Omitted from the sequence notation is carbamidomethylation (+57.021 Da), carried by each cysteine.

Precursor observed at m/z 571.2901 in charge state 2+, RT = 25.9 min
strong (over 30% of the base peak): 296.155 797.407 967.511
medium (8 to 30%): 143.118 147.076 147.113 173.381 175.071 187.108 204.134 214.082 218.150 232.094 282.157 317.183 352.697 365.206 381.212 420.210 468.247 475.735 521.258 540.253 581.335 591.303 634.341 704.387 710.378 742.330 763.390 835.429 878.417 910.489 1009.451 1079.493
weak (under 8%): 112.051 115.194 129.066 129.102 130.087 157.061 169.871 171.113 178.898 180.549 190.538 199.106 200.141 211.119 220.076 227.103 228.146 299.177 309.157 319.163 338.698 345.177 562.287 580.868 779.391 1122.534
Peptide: SSGLSEISYAK
How sure: confident, 99%
Competing matches: none close
Precursor mass error: -0.5 ppm
Matched intensity: 51%
Bond coverage: 9 of 10
Peptide ends: one end was not made by the enzyme
Stretches of unproven order: none
Fragment assignments: y1-H2O+ at 129.102, y1-NH3+ at 130.087, int GL-CO at 143.118, a2+ at 147.076, y1+ at 147.113, b2-H2O+ at 157.061, int GL at 171.113, b2+ at 175.071, y2-H2O+ at 200.141, b3-H2O+ at 214.082, y2+ at 218.150, b3+ at 232.094, a4+ at 317.183, b4+ at 345.177, y3+ at 381.212, y4+ at 468.247, parent-H2O++ at 562.287, y5+ at 581.335, y6+ at 710.378, y7-H2O+ at 779.391, y7+ at 797.407, y8+ at 910.489, y9+ at 967.511

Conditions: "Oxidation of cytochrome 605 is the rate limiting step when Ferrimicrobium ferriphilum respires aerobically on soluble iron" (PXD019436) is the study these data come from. Material from Ferrimicrobium acidiphilum DSM 19497 was analysed. Recorded for this sample: strain: DSM 19497; material: cells. Protein digestion was performed with trypsin. The peptide ions were fragmented by HCD; the mass spectrometer was Orbitrap Fusion.